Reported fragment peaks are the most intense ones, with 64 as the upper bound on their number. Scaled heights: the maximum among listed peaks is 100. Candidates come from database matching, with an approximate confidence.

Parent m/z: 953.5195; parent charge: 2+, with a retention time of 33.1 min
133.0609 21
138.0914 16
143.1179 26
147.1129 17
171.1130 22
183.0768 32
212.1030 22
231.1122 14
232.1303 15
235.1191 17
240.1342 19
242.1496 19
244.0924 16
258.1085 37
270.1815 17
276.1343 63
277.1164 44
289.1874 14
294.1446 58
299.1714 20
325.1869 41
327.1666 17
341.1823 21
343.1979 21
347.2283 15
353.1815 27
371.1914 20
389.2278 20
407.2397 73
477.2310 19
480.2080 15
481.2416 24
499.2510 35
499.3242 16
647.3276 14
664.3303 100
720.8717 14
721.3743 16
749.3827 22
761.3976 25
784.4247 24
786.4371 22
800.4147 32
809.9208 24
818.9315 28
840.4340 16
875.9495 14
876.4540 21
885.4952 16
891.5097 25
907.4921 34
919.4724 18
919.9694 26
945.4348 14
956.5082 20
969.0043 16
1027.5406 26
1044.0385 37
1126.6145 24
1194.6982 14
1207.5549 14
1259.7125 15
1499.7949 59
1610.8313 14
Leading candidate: VK[Acetyl]HPSEIVNVGDEITVK (35%)
Explained peaks: b3 = 407.2397; y14 = 1499.7949; y15²⁺ = 818.9315; immonium K(ac) = 143.1179; y7 = 761.3976; y15-H2O²⁺ = 809.9208; y9-H2O = 956.5082; b3-H2O = 389.2278; b2 = 270.1815; y1 = 147.1129; y3 = 347.2283

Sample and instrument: Experimental condition: method: data-dependent acquisition. Digestion was done with trypsin. Ions fragmented via HCD.